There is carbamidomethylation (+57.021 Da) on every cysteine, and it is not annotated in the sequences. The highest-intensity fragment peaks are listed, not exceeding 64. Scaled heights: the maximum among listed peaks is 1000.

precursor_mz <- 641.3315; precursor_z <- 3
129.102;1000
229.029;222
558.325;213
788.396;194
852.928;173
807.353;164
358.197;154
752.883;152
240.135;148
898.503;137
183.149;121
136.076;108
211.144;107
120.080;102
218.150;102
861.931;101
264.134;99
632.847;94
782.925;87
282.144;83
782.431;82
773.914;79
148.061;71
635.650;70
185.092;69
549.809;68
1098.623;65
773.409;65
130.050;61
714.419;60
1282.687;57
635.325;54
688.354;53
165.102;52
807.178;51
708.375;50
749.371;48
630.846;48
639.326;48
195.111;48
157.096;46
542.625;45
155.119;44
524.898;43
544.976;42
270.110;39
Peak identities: y2 218.15, y10^2 558.33, y14^2 708.38, y16^2 861.93, b8 807.35, b13^2 688.35, b14^2 752.88, b15^2 788.40, b16^2 852.93, y10-NH3 1098.62, y10-NH3^2 549.81, b3-H2O^2 165.10, precursor-H2O^3 635.33, precursor-NH3^3 635.65, Imm-F 120.08
Top hit: KAFCAGGDIRVISEAEKA
Estimated probability: 90%
Modified residues: only the fixed ones; Chemical formula: C82H136N24O27S; Calculated mass: 1920.9727 Da; Precursor error: -0.0 ppm; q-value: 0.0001; Protein: 3-hydroxyisobutyryl-CoA hydrolase, mitochondrial (HIBCH, Q6NVY1); Position in protein: 92-109; Taxon: Homo sapiens; Order not shown by the fragments: K1-A2, F3-C4, A5-D8, I9-S13, K17-A18

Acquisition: The sample derives from Homo sapiens. Recorded for this sample: material: frontal cortex; clinical group: Alzheimer's disease. Peptides were generated by digestion with Lys-N. Recorded with HCD fragmentation (instrument: Orbitrap Eclipse).